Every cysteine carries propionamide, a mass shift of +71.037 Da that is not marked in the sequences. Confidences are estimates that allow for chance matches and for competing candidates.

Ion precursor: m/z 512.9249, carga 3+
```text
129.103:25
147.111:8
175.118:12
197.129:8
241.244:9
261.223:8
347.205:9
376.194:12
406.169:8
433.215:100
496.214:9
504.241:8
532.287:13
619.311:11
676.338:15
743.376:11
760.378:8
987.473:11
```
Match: KVQTESSTGSVGSNR (confidence 0.99)
Mods: none | Elemental formula: C60H105N21O26 | Theoretical neutral mass: 1535.7540 Da | Share of listed intensity explained: 64% | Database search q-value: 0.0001 | Species: Bos taurus | Observed mass: 1535.753 Da | Order not shown by the fragments: K1-S7, S13-N14
Assignments:
m/z 433.215: y4
m/z 676.338: y7
m/z 532.287: y5
m/z 376.194: y3
m/z 175.118: y1
m/z 987.473: b10-H2O
m/z 619.311: y6
m/z 760.378: b7

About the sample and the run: The sample analysed here came from Bos taurus. The sample: strain: German Holstein; material: kidney cortex and medulla; medium: total mixed ration, 15% crude protein. The digesting enzyme was trypsin. MS/MS acquired on Q Exactive HF.